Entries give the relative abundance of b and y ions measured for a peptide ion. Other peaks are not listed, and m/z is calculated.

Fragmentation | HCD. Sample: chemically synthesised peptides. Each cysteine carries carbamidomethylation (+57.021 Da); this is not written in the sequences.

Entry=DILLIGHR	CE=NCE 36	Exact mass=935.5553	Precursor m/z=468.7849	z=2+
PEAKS
175.12/4399 (y1), 229.12/9800 (b2), 241.65/400 (y4^2), 298.19/400 (y5^2), 312.18/700 (y2)
342.20/3401 (b3), 354.73/200 (y6^2), 369.20/5801 (y3), 455.29/300 (b4), 482.28/10000 (y4)
595.37/8901 (y5), 708.45/7598 (y6)
END

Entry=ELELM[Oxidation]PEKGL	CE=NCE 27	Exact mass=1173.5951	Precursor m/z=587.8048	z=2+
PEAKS
132.10/1700 (y1), 189.12/900 (y2), 243.13/2700 (b2), 317.22/2100 (y3), 372.18/1500 (b3)
543.31/10000 (y5), 632.30/1200 (b5), 690.35/3301 (y6), 803.43/2100 (y7), 932.48/2700 (y8)
END

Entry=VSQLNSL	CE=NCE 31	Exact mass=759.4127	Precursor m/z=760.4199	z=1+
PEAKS
187.11/900 (b2), 219.13/1300 (y2), 315.17/10000 (b3), 333.18/1200 (y3), 428.25/4199 (b4)
446.26/600 (y4), 542.29/1100 (b5), 629.33/1000 (b6)
END

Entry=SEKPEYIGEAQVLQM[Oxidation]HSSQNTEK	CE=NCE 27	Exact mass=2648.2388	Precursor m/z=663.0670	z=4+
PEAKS
147.11/612 (y1), 217.08/1021 (b2), 345.18/408 (b3), 353.67/1224 (y6^2), 367.67/1021 (b6^2)
424.21/816 (b7^2), 440.21/408 (y11^3), 452.72/408 (b8^2), 473.23/408 (y12^3), 491.25/408 (y4)
515.92/816 (y13^3), 517.25/1837 (b9^2), 539.24/816 (y9^2), 539.59/816 (y14^3), 552.76/816 (b10^2)
571.27/1428 (b5), 601.62/408 (y16^3), 603.26/1632 (y10^2), 616.79/816 (b11^2), 619.30/408 (y5)
639.31/1224 (y17^3), 659.81/10000 (y11^2), 666.33/612 (b12^2), 706.34/612 (y6), 709.34/9795 (y12^2)
734.34/9795 (b6), 773.37/5918 (y13^2), 793.37/1021 (y7), 808.89/7349 (y14^2), 811.73/816 (y21^3)
847.42/4082 (b7), 873.41/2245 (y15^2), 901.92/9795 (y16^2), 904.44/1837 (b8), 930.43/612 (y8)
958.46/612 (y17^2), 1033.48/2041 (b9), 1077.46/612 (y9), 1104.52/1021 (b10), 1205.52/408 (y10)
1232.58/612 (b11), 1318.61/408 (y11)
END

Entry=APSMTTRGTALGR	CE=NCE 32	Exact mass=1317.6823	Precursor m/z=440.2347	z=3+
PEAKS
169.10/400 (b2), 175.12/800 (y1), 232.14/100 (y2), 345.22/100 (y3), 416.24/300 (y8^2)
466.77/1400 (y9^2), 532.29/2000 (y10^2), 574.33/400 (y6), 575.80/10000 (y11^2), 624.33/1500 (y12^2)
END

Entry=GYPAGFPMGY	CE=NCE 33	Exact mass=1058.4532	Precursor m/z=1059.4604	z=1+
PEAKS
182.08/200 (y1), 221.09/100 (b2), 239.10/500 (y2), 318.14/400 (b3), 370.14/1500 (y3)
389.18/100 (b4), 446.20/700 (b5), 467.20/10000 (y4), 593.27/1200 (b6), 614.26/1000 (y5)
690.32/100 (b7), 821.37/200 (b8), 839.38/1600 (y8)
END

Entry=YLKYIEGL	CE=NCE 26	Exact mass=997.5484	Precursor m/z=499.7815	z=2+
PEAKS
132.10/3201 (y1), 189.12/5801 (y2), 277.15/2100 (b2), 318.17/800 (y3), 405.25/1100 (b3)
405.72/200 (b6^2), 431.25/300 (y4), 434.23/400 (b7^2), 568.31/1100 (b4), 594.31/400 (y5)
681.40/1600 (b5), 722.41/10000 (y6), 810.44/3301 (b6), 835.49/2700 (y7), 867.46/2200 (b7)
END

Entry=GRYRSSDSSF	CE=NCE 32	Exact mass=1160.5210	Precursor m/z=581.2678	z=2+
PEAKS
166.09/2000 (y1), 214.13/400 (b2), 253.12/1200 (y2), 310.67/100 (b5^2), 411.70/10000 (b7^2)
455.21/500 (b8^2), 498.73/1200 (b9^2), 533.29/100 (b4), 785.34/200 (y7), 948.41/900 (y8)
END

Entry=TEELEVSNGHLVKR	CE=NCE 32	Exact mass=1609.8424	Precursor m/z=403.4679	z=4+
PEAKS
175.12/2900 (y1), 231.10/5200 (b2), 303.21/1200 (y2), 304.18/200 (y8^3), 326.72/2600 (y5^2)
355.23/2800 (y6^2), 360.14/6299 (b3), 402.28/3000 (y3), 412.25/2800 (y7^2), 455.76/10000 (y8^2)
473.22/2100 (b4), 505.30/2100 (y9^2), 515.37/5000 (y4), 569.82/300 (y10^2), 602.27/900 (b5)
652.43/1200 (y5), 709.45/2100 (y6), 823.49/400 (y7), 910.52/400 (y8)
END